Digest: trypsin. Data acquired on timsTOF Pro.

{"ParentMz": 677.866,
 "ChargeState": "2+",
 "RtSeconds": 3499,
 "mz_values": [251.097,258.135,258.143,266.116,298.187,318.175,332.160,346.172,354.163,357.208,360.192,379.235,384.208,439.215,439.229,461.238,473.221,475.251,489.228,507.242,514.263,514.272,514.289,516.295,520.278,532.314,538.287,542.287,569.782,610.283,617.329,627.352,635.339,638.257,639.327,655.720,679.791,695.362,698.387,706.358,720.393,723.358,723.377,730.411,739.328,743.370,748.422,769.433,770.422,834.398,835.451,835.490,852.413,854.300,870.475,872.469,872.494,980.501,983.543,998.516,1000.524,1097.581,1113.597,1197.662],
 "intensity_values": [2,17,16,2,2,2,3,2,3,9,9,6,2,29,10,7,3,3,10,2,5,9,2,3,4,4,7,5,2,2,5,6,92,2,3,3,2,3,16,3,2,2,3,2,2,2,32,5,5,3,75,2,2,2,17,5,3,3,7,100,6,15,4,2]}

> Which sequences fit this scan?
SAVVYSLPVYEK
Assignment confidence: 0.99

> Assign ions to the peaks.
y3 (439.215), y4 (538.287), y5 (635.339), y6 (748.422), y7 (835.451), y8 (998.516), y9 (1097.581), b3 (258.143), b4 (357.208), b5 (520.278), b7 (720.393), y5-18 (617.329), y6-18 (730.411), y8-18 (980.501), int(PVY) (360.192), int(YSLP) (461.238)
Looks chimeric with: EIELTAALPNQR [z=2] - y4 (514.272), y5 (627.352), y6 (698.387), y7 (769.433), y8 (870.475)